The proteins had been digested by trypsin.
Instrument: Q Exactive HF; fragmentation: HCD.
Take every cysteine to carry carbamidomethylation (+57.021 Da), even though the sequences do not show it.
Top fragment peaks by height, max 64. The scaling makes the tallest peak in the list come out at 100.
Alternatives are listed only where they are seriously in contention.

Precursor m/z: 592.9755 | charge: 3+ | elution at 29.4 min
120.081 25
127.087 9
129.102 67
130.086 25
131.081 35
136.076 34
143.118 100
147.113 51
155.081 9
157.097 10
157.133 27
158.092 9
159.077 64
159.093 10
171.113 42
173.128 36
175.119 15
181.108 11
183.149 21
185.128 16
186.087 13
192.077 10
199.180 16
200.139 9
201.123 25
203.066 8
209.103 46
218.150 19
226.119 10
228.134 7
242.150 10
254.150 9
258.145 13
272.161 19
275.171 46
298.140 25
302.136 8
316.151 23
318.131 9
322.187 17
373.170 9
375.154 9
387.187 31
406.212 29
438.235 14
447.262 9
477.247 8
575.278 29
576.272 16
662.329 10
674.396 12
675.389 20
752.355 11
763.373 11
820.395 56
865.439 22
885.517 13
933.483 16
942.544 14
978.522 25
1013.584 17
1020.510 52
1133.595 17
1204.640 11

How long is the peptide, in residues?
Residues: 18.

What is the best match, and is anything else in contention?
TGLDSLAVSIGTAHGSYK
P(correct): 99%

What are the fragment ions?
129.102 [y1-H2O]; 130.086 [y1-NH3]; 131.081 [a2]; 136.076 [imm. Y]; 147.113 [y1]; 159.077 [b2]; 254.150 [b3-H2O]; 258.145 [internal AVS]; 272.161 [b3]; 298.140 [internal LDS-H2O]; 316.151 [internal LDS]; 373.170 [internal GLDS]; 387.187 [b4]; 662.329 [y6]; 763.373 [y7]; 820.395 [y8]; 933.483 [y9]; 1020.510 [y10]

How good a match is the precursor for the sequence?
By calculation the m/z is 592.9757, which means an error of -0.4 ppm.